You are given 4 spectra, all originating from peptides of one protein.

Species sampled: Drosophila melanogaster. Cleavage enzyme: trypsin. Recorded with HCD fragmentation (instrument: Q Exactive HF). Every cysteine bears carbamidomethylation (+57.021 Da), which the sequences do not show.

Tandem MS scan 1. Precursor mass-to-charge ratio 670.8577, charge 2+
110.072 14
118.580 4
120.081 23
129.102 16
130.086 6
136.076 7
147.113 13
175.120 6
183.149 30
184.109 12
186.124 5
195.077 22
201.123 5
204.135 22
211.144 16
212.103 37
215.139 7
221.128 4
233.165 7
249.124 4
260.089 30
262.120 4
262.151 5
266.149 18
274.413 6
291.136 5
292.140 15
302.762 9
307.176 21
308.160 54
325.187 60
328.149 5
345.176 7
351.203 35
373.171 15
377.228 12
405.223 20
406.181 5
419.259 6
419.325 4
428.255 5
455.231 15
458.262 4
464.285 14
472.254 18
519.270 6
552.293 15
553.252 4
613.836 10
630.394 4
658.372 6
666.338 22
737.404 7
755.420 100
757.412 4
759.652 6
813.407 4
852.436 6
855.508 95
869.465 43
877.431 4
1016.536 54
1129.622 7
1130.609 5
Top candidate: NPLFNPGHIFGK (confidence 99%)
Fragment annotation:
110.072 14 immonium H
118.580 4 ?
120.081 23 immonium F
129.102 16 y1-H2O+
130.086 6 y1-NH3+
136.076 7 ?
147.113 13 y1+
175.120 6 ?
183.149 30 PL-CO internal
184.109 12 a2+
186.124 5 y2-H2O+
195.077 22 b2-NH3+
201.123 5 ?
204.135 22 y2+
211.144 16 PL internal
212.103 37 b2+
215.139 7 ?
221.128 4 ?
233.165 7 ?
249.124 4 ?
260.089 30 ?
262.120 4 FN internal
262.151 5 ?
266.149 18 ?
274.413 6 ?
291.136 5 ?
292.140 15 PGH internal
302.762 9 ?
307.176 21 b3-H2O+
308.160 54 b3-NH3+
325.187 60 b3+
328.149 5 ?
345.176 7 ?
351.203 35 y3+
373.171 15 ?
377.228 12 ?
405.223 20 PGHI internal
406.181 5 NPGH internal
419.259 6 ?
419.325 4 ?
428.255 5 ?
455.231 15 b4-NH3+
458.262 4 ?
464.285 14 y4+
472.254 18 b4+
519.270 6 ?
552.293 15 PGHIF internal
553.252 4 ?
613.836 10 y11++
630.394 4 ?
658.372 6 y6+
666.338 22 ?
737.404 7 ?
755.420 100 y7+
757.412 4 ?
759.652 6 ?
813.407 4 ?
852.436 6 y8-NH3+
855.508 95 ?
869.465 43 y8+
877.431 4 b8+
1016.536 54 y9+
1129.622 7 y10+
1130.609 5 ?

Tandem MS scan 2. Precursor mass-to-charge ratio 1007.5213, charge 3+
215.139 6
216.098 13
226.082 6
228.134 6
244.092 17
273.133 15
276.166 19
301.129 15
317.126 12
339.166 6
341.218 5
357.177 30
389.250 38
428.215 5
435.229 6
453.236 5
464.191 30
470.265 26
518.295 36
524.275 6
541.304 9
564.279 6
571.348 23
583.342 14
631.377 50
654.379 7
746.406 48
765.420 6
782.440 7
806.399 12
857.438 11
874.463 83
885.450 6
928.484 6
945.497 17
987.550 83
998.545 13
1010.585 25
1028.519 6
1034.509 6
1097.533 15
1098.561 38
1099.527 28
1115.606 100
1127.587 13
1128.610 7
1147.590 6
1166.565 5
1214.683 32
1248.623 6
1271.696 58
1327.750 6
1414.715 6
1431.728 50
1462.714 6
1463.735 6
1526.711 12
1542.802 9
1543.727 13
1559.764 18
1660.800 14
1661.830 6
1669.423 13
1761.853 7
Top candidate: LLNELAQYTVNTTQCGVQLQDLELTR (confidence 99%)
Fragment annotation:
215.139 6 LT internal
216.098 13 NT internal
226.082 6 NE-H2O internal
228.134 6 LN internal
244.092 17 NE internal
273.133 15 ?
276.166 19 y2+
301.129 15 ?
317.126 12 CGV internal
339.166 6 LNE-H2O internal
341.218 5 b3+
357.177 30 LNE internal
389.250 38 y3+
428.215 5 NELA internal
435.229 6 ?
453.236 5 b4-NH3+
464.191 30 ?
470.265 26 b4+
518.295 36 y4+
524.275 6 ?
541.304 9 ?
564.279 6 ?
571.348 23 ?
583.342 14 b5+
631.377 50 y5+
654.379 7 b6+
746.406 48 y6+
765.420 6 b7-NH3+
782.440 7 b7+
806.399 12 ?
857.438 11 y7-NH3+
874.463 83 y7+
885.450 6 ?
928.484 6 b8-NH3+
945.497 17 b8+
987.550 83 y8+
998.545 13 ?
1010.585 25 ?
1028.519 6 ?
1034.509 6 ?
1097.533 15 ?
1098.561 38 y9-NH3+
1099.527 28 ?
1115.606 100 y9+
1127.587 13 ?
1128.610 7 b10-NH3+
1147.590 6 ?
1166.565 5 ?
1214.683 32 y10+
1248.623 6 ?
1271.696 58 y11+
1327.750 6 ?
1414.715 6 y12-NH3+
1431.728 50 y12+
1462.714 6 ?
1463.735 6 ?
1526.711 12 ?
1542.802 9 ?
1543.727 13 ?
1559.764 18 y13+
1660.800 14 y14+
1661.830 6 ?
1669.423 13 ?
1761.853 7 y15+

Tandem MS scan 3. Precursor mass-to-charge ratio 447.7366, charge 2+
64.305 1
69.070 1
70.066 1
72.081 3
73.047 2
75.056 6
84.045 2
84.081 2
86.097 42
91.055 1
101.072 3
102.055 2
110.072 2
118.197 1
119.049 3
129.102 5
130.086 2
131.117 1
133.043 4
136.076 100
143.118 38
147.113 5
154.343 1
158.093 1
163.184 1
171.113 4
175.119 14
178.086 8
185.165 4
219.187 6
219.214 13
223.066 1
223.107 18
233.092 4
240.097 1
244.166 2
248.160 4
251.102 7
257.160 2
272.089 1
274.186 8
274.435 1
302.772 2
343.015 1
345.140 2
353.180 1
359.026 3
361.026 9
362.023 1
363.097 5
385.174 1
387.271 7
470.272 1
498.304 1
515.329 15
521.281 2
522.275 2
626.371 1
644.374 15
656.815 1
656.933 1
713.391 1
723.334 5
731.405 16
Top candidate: YSEQLVR (confidence 99%)
Fragment annotation:
64.305 1 ?
69.070 1 ?
70.066 1 ?
72.081 3 immonium V
73.047 2 ?
75.056 6 ?
84.045 2 immonium E-H2O
84.081 2 ?
86.097 42 immonium L/I
91.055 1 ?
101.072 3 immonium Q
102.055 2 immonium E
110.072 2 ?
118.197 1 ?
119.049 3 ?
129.102 5 ?
130.086 2 ?
131.117 1 ?
133.043 4 ?
136.076 100 immonium Y
143.118 38 ?
147.113 5 ?
154.343 1 ?
158.093 1 y1-NH3+
163.184 1 ?
171.113 4 ?
175.119 14 y1+
178.086 8 ?
185.165 4 ?
219.187 6 ?
219.214 13 ?
223.066 1 ?
223.107 18 a2+
233.092 4 b2-H2O+
240.097 1 ?
244.166 2 ?
248.160 4 ?
251.102 7 b2+
257.160 2 y2-NH3+
272.089 1 ?
274.186 8 y2+
274.435 1 ?
302.772 2 ?
343.015 1 ?
345.140 2 SEQ internal
353.180 1 ?
359.026 3 ?
361.026 9 ?
362.023 1 ?
363.097 5 ?
385.174 1 ?
387.271 7 y3+
470.272 1 ?
498.304 1 y4-NH3+
515.329 15 y4+
521.281 2 ?
522.275 2 ?
626.371 1 ?
644.374 15 y5+
656.815 1 ?
656.933 1 ?
713.391 1 y6-H2O+
723.334 5 ?
731.405 16 y6+

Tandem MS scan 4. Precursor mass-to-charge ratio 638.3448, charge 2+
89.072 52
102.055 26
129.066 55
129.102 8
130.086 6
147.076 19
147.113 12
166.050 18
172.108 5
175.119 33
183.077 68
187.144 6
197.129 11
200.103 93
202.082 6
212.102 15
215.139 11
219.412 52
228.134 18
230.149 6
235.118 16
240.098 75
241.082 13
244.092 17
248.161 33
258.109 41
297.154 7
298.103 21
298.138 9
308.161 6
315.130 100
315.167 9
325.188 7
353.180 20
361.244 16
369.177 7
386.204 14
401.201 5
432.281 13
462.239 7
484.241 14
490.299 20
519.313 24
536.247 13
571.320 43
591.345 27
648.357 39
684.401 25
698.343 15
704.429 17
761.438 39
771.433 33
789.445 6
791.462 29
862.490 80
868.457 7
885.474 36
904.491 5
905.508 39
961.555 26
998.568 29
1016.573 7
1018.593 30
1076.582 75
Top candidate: AQDVTLESAITK (confidence 99%)
Fragment annotation:
89.072 52 ?
102.055 26 immonium E
129.066 55 ?
129.102 8 y1-H2O+
130.086 6 y1-NH3+
147.076 19 ?
147.113 12 y1+
166.050 18 ?
172.108 5 a2+
175.119 33 ?
183.077 68 b2-NH3+
187.144 6 TL-CO internal
197.129 11 TL-H2O internal
200.103 93 b2+
202.082 6 ?
212.102 15 ?
215.139 11 TL internal
219.412 52 ?
228.134 18 ?
230.149 6 y2-H2O+
235.118 16 ?
240.098 75 ?
241.082 13 ?
244.092 17 QD internal
248.161 33 y2+
258.109 41 ?
297.154 7 ?
298.103 21 b3-NH3+
298.138 9 ?
308.161 6 ?
315.130 100 b3+
315.167 9 ?
325.188 7 ?
353.180 20 ?
361.244 16 y3+
369.177 7 ?
386.204 14 ?
401.201 5 LESA internal
432.281 13 y4+
462.239 7 ?
484.241 14 ?
490.299 20 ?
519.313 24 y5+
536.247 13 ?
571.320 43 ?
591.345 27 ?
648.357 39 y6+
684.401 25 ?
698.343 15 ?
704.429 17 ?
761.438 39 y7+
771.433 33 ?
789.445 6 ?
791.462 29 ?
862.490 80 y8+
868.457 7 ?
885.474 36 ?
904.491 5 ?
905.508 39 ?
961.555 26 y9+
998.568 29 ?
1016.573 7 ?
1018.593 30 ?
1076.582 75 y10+

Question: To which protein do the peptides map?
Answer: Complex I assembly factor Egm, mitochondrial (Egm, Q5U117).

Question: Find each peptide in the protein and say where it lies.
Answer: YSEQLVR (315-321), LLNELAQYTVNTTQCGVQLQDLELTR (338-363), AQDVTLESAITK (392-403), NPLFNPGHIFGK (477-488).

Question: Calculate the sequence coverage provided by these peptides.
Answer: 9%, that is 57 of 639 residues.